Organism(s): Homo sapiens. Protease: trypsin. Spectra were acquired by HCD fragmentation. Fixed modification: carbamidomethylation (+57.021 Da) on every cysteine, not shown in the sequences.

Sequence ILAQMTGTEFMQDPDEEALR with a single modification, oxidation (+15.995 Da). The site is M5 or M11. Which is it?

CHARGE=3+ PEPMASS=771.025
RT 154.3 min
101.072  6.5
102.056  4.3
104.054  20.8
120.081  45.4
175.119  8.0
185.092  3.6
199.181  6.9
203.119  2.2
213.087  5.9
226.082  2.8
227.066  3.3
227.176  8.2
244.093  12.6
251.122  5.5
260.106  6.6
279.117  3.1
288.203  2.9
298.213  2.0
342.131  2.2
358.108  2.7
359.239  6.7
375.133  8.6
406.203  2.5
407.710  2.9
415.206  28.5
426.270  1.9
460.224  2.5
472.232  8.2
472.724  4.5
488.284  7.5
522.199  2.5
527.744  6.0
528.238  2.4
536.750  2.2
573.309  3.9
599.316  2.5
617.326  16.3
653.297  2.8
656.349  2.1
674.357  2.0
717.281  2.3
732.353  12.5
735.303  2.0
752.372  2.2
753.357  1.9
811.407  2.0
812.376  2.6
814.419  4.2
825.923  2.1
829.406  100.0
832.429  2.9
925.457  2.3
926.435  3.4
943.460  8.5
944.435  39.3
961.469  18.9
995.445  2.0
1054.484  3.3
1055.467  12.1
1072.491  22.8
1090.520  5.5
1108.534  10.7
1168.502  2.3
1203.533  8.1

The site turns out to be M5: ILAQM(ox)TGTEFMQDPDEEALR. Ion(s) b9 at 961.469, b10 at 1108.534 and y10 at 1203.533: match for M5, no match for M11.

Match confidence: 99%
Peak assignments:
m/z 175.119: y1
m/z 288.203: y2
m/z 359.239: y3
m/z 488.284: y4
m/z 617.326: y5
m/z 732.353: y6
m/z 829.406: y7
m/z 415.206: y7++
m/z 944.435: y8
m/z 472.724: y8++
m/z 1072.491: y9
m/z 536.750: y9++
m/z 1203.533: y10
m/z 227.176: b2
m/z 298.213: b3
m/z 426.270: b4
m/z 573.309: b5
m/z 674.357: b6
m/z 832.429: b8
m/z 961.469: b9
m/z 1108.534: b10
m/z 599.316: y5-H2O
m/z 812.376: y7-NH3
m/z 406.203: y7-H2O++
m/z 1054.484: y9-H2O
m/z 1055.467: y9-NH3
m/z 527.744: y9-H2O++
m/z 528.238: y9-NH3++
m/z 656.349: b6-H2O
m/z 814.419: b8-H2O
m/z 943.460: b9-H2O
m/z 1090.520: b10-H2O
m/z 199.181: a2
m/z 185.092: internal-DP-CO
m/z 213.087: internal-DP
m/z 244.093: internal-QD
m/z 251.122: internal-FM-CO
m/z 260.106: internal-MQ
m/z 279.117: internal-FM
m/z 342.131: internal-PDE
m/z 375.133: internal-MQD
m/z 460.224: internal-LAQM(ox)
m/z 522.199: internal-FMQD
m/z 101.072: imm Q
m/z 102.056: imm E
m/z 104.054: imm M
m/z 120.081: imm F